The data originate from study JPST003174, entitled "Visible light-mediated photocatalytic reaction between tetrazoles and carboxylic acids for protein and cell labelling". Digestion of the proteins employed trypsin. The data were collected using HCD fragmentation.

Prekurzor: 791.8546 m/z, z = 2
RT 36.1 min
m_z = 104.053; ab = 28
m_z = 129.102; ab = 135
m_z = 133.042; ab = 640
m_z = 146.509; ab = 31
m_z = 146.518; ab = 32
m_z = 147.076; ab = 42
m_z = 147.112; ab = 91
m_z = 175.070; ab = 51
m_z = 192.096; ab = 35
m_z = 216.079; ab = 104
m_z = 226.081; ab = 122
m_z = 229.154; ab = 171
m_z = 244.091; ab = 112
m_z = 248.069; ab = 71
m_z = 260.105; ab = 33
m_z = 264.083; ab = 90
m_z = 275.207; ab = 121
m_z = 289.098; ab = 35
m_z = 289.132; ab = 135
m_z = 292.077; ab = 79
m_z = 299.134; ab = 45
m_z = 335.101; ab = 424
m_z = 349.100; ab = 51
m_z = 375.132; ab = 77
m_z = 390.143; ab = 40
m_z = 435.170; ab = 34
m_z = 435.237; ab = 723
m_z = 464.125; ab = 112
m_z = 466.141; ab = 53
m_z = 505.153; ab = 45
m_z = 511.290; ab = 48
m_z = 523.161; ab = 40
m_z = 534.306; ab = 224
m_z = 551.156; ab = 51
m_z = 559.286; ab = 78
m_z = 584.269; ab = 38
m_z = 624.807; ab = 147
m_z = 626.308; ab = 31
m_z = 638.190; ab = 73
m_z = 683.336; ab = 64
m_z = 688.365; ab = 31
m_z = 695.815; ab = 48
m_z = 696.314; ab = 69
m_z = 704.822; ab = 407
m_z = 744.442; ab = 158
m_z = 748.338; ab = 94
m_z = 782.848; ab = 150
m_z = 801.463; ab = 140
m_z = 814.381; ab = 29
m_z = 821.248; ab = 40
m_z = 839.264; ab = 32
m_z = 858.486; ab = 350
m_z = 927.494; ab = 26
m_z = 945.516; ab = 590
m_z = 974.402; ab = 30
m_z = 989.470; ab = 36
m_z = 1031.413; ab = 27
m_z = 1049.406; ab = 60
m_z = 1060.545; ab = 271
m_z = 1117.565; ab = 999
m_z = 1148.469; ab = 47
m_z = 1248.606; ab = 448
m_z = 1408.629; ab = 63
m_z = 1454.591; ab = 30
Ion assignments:
- immonium M, 104.053
- y1-H2O, 129.102
- immonium C(cam), 133.042
- a2, 147.076
- y1, 147.112
- b2, 175.070
- internal SC(+57.02), 248.069
- internal VC(+57.02), 260.105
- internal C(+57.02)M-CO, 264.083
- y2, 275.207
- internal C(+57.02)K, 289.132
- internal C(+57.02)M, 292.077
- internal SGGP, 299.134
- b3, 335.101
- internal C(+57.02)MG, 349.100
- y3, 435.237
- internal C(+57.02)MGD, 464.125
- b4, 466.141
- b5-H2O, 505.153
- b5, 523.161
- y4, 534.306
- y11^2, 559.286
- y12^2, 624.807
- b6, 638.190
- y13-H2O^2, 695.815
- y13-NH3^2, 696.314
- y13^2, 704.822
- y6, 744.442
- y14^2, 748.338
- precursor-H2O^2, 782.848
- y7, 801.463
- b9-H2O, 821.248
- b9, 839.264
- y8, 858.486
- y9, 945.516
- b11, 1049.406
- y10, 1060.545
- y11, 1117.565
- b12, 1148.469
- y12, 1248.606
- y13, 1408.629
Peptide call: SSC(+57.02)MGDSGGPLVC(+57.02)KK (confidence 99%)
Modified residues: carbamidomethylation on C3 and carbamidomethylation on C13; Formula: C62H107N19O23S3; Calculated monoisotopic mass: 1581.6949 Da; Share of listed intensity explained: 86%; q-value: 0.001; Termini: one end was not made by the enzyme